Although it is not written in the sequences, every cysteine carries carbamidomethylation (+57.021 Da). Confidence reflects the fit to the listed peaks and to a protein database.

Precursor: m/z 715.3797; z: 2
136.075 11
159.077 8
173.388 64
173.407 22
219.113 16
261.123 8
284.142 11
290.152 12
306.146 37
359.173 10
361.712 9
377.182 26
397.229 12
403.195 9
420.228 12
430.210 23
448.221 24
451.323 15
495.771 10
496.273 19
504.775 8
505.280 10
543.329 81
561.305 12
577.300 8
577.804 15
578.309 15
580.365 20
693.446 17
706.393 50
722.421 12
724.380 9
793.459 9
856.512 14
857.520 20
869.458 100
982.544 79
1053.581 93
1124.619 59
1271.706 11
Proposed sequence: SAFAALYYPWIK
Est. probability: 0.99
Formula: C73H100N14O16
Monoisotopic mass: 1428.7442 Da
Error: +0.5 ppm
Matched intensity: 67%
Bonds covered: 7 of 11
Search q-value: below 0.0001
Protein: Phage tail sheath protein (FEAC_28460, A0A0D8FR14)
Protein's organism: Ferrimicrobium acidiphilum
Precursor neutral mass: 1428.745 Da
Peptide ends: one end was not made by the enzyme
Order taken from the database: S1-A2, P9-K12
Annotation: immonium Y at 136.075; b2 at 159.077; AF internal at 219.113; YP internal at 261.123; PW internal at 284.142; AFA internal at 290.152; b3 at 306.146; b4-H2O at 359.173; b4 at 377.182; a5 at 420.228; b5-H2O at 430.210; b5 at 448.221; y4 at 543.329; b6 at 561.305; y5 at 706.393; y6 at 869.458; y7 at 982.544; y8 at 1053.581; y9 at 1124.619

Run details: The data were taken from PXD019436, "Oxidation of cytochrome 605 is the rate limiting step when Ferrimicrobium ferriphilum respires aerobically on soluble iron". Sample origin: Ferrimicrobium acidiphilum DSM 19497. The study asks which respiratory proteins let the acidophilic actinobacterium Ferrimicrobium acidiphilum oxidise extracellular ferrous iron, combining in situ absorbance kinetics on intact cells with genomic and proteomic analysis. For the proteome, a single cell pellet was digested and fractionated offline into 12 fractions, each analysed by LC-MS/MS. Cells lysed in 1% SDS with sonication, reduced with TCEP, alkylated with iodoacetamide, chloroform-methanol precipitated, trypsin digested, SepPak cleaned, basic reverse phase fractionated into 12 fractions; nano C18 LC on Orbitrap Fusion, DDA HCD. Conditions of this sample: run type: fraction series; strain: DSM 19497; material: cells; fraction: basic reverse phase fraction 06. Digestion of the proteins employed trypsin. The instrument was Orbitrap Fusion, and the fragmentation method was HCD.